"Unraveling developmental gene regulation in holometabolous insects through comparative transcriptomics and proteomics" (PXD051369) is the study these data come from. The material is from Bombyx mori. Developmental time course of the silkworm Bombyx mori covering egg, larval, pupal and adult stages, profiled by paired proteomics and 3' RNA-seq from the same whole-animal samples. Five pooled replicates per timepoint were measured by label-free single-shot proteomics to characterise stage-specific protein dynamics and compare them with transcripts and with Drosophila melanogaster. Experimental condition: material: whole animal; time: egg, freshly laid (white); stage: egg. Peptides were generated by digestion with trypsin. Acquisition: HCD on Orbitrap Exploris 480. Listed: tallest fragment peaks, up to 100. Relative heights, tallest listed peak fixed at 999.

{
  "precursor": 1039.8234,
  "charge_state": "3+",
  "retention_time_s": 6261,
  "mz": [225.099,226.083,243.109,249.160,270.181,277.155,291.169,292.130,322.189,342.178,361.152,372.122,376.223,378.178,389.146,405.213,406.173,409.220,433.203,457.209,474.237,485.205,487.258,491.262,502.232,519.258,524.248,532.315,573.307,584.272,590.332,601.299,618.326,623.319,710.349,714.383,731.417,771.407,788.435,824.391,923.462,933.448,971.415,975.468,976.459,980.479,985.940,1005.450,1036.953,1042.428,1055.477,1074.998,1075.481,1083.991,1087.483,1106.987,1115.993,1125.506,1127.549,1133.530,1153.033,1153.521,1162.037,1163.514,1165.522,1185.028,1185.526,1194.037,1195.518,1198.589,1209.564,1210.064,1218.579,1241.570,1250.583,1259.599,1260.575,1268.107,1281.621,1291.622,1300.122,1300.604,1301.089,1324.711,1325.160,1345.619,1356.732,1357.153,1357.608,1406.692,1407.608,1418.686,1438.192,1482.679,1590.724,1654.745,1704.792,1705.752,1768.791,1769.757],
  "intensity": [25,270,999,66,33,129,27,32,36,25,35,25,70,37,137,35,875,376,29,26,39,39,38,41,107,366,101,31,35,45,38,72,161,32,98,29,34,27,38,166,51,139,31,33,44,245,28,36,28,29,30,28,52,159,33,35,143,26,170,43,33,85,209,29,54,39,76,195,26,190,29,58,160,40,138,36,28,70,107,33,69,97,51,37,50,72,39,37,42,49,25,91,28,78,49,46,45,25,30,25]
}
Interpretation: NQYLVLGVGTNW[Trp->Kynurenin]NGDHM[Oxidation]AFGVNSVDSFR, 0.85
Modified residues: oxidation to kynurenine on W12 and oxidation on M17; Chemical formula: C136H201N39O44S; Mass error: +2.4 ppm; Bonds covered: 23 of 27
Explained peaks: [(243.11, "b2"), (406.17, "b3"), (409.22, "y3"), (519.26, "b4"), (226.08, "b2-NH3"), (980.48, "y9"), (1162.04, "y22-CH4SO^2"), (1194.04, "y22^2"), (1198.59, "y11"), (1127.55, "y10"), (824.39, "y7"), (618.33, "b5"), (1218.58, "y23-CH4SO^2"), (1083.99, "y20-CH4SO^2"), (1115.99, "y20^2"), (1250.58, "y23^2"), (389.15, "b3-NH3"), (277.16, "int YL"), (502.23, "b4-NH3"), (1281.62, "y12-CH4SO"), (524.25, "y4"), (710.35, "y6"), (1418.69, "y13-CH4SO"), (1482.68, "y13"), (1185.53, "y22-NH3^2"), (601.30, "b5-NH3"), (1345.62, "y12"), (376.22, "int YLV"), (1268.11, "y24-CH4SO^2"), (1300.12, "y24^2"), (249.16, "int YL-CO"), (1165.52, "y21^2"), (923.46, "y8"), (1654.75, "y15"), (1133.53, "y21-CH4SO^2"), (491.26, "a4"), (1241.57, "y23-H2O^2"), (1185.03, "y22-H2O^2"), (788.44, "b7"), (590.33, "a5"), (378.18, "a3"), (322.19, "y2"), (1106.99, "y20-H2O^2"), (405.21, "int QYL"), (731.42, "b6"), (270.18, "int VLG"), (1087.48, "y19^2"), (623.32, "y5"), (292.13, "int QY"), (971.42, "y17-NH3^2"), (1055.48, "y19-CH4SO^2"), (1768.79, "y16"), (714.38, "b6-NH3"), (1438.19, "y26^2"), (1036.95, "y18^2"), (771.41, "b7-NH3"), (225.10, "b2-H2O")]